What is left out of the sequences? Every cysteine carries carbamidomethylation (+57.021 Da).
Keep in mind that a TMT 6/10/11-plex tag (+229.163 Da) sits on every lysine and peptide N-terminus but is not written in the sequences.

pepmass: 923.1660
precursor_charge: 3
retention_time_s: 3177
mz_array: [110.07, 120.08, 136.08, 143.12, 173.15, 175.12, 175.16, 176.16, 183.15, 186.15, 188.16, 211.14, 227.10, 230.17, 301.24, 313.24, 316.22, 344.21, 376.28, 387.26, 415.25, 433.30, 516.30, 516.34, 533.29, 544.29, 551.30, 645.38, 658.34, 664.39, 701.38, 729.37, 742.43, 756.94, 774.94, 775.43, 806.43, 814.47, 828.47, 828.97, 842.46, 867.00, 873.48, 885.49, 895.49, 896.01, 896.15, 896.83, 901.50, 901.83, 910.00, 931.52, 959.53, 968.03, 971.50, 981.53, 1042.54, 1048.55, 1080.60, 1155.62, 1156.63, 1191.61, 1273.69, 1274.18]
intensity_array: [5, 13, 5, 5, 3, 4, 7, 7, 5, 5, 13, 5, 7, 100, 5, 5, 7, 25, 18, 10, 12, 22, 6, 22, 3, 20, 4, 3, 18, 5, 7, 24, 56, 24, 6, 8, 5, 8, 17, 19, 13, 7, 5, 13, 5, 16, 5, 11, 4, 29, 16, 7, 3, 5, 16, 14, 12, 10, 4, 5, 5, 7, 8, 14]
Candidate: NAENAIEALKE(me)YE(me)PEM(ox)GK
Confidence: 80%
Alternatives: NAENAIEALKE(me)YE(me)P(ox)EMGK (10%)
Ions assigned (first sequence): 376.28 is y1 | 433.30 is y2 | 806.43 is y5 | 344.21 is b1 | 415.25 is b2 | 544.29 is b3 | 658.34 is b4 | 729.37 is b5 | 842.46 is b6 | 971.50 is b7 | 1042.54 is b8 | 1155.62 is b9 | 756.94 is b10^2 | 828.47 is b11^2 | 910.00 is b12^2 | 981.53 is b13^2 | 516.34 is y3-CH4SO | 645.38 is y4-CH4SO | 742.43 is y5-CH4SO | 885.49 is y6-CH4SO | 1048.55 is y7-CH4SO | 1191.61 is y8-CH4SO | 901.50 is b12-NH3^2 | 316.22 is a1 | 387.26 is a2 | 516.30 is a3 | 701.38 is a5 | 901.83 is precursor-CH4SO^3 | 664.39 is KE(me)Y internal | 136.08 is Y immonium | 230.17 is cleaved tag | 828.97 is b11^2 isotope | 1156.63 is b9 isotope

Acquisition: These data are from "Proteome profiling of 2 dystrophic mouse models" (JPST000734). The sample material stems from Mus musculus. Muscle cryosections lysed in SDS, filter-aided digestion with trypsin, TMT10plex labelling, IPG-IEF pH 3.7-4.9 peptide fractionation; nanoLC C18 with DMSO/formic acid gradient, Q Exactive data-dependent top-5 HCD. Experimental condition: strain: C57BL/6 background; material: tibialis anterior muscle; health: mixed: healthy and Duchenne muscular dystrophy models; multiplexed genotypes: wild type, mdx, mdx52 (3 mice each); fraction: IEF fraction 66. Proteins were digested with trypsin. MS instrument: Q Exactive | fragmentation: HCD.